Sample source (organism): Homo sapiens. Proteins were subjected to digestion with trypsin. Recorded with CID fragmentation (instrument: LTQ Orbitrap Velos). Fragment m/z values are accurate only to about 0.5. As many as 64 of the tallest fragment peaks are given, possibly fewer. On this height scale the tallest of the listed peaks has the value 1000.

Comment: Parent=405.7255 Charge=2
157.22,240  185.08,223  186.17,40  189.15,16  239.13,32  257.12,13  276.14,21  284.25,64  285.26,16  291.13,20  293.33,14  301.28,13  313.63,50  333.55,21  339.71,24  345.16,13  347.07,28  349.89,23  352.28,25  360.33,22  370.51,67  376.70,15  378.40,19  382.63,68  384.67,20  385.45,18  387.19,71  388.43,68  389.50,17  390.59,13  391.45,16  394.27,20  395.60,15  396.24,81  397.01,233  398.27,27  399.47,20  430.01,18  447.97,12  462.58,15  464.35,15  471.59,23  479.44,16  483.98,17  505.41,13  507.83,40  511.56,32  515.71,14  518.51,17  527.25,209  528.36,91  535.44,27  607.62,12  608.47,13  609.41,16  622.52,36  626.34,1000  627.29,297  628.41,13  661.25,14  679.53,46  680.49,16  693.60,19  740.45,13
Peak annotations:
| m/z | ion |
|---|---|
| 157.22 | a2 |
| 185.08 | b2 |
| 276.14 | y3 |
| 284.25 | b3 |
| 397.01 | precursor-H2O++ |
| 398.27 | b4 |
| 527.25 | y5 |
| 528.36 | y5 iso1 |
| 535.44 | b5 |
| 622.52 | b6 |
| 626.34 | y6 |
| 627.29 | y6 iso1 |
| 679.53 | b7 |
| 680.49 | b7 iso1 |
Possible peptides:
  ALVNHSGL (confidence 0.99)
Modified residues: none; Monoisotopic mass: 809.4396 Da; Precursor mass error: -3.8 ppm; Bonds covered: 6 of 7; Organism: Homo sapiens; Cleavage: one end was not made by the enzyme; Residues whose order the peaks leave open: A1-L2